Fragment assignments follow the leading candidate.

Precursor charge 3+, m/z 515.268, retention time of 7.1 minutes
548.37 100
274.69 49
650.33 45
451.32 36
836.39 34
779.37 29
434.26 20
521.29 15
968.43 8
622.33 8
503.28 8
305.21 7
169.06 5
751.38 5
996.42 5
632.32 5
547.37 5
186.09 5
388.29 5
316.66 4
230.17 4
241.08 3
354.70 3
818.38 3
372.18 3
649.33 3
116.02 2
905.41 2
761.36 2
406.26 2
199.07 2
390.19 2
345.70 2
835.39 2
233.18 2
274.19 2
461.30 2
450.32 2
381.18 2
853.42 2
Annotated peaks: y1 = 451.32, y2 = 548.37, y2²⁺ = 274.69, y3²⁺ = 354.70, b1 = 434.26, b2 = 521.29, b3 = 650.33, b4 = 779.37, b5 = 836.39, b6 = 996.42, b2-H2O = 503.28, b3-H2O = 632.32, b4-H2O = 761.36, b5-H2O = 818.38, a1 = 406.26, a3 = 622.33, a4 = 751.38, a6 = 968.43, intact tag = 305.21
Potential peptides:
1. (tmtpro)-ESEEGC(cam)PK(tmtpro), 0.99
Mods: a TMTpro tag on the N-terminus, carbamidomethylation on C6 and a TMTpro tag on K8 | Molecular formula: C52[13C]14H108N12[15N]4O23S | Theoretical neutral mass: 1542.7845 Da | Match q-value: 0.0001 | Protein match: 17S U2 SnRNP complex component HTATSF1 (HTATSF1, O43719) | Protein positions: 466-473 | Species: Homo sapiens | Precursor neutral mass: 1542.782 Da | Residues whose order the peaks leave open: none

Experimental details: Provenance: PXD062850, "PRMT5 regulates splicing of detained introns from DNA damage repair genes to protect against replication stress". Source organism: Homo sapiens. Sample conditions: material: Merkel cell carcinoma cells. The proteins underwent trypsin digestion. Data were collected with HCD fragmentation on Orbitrap Eclipse.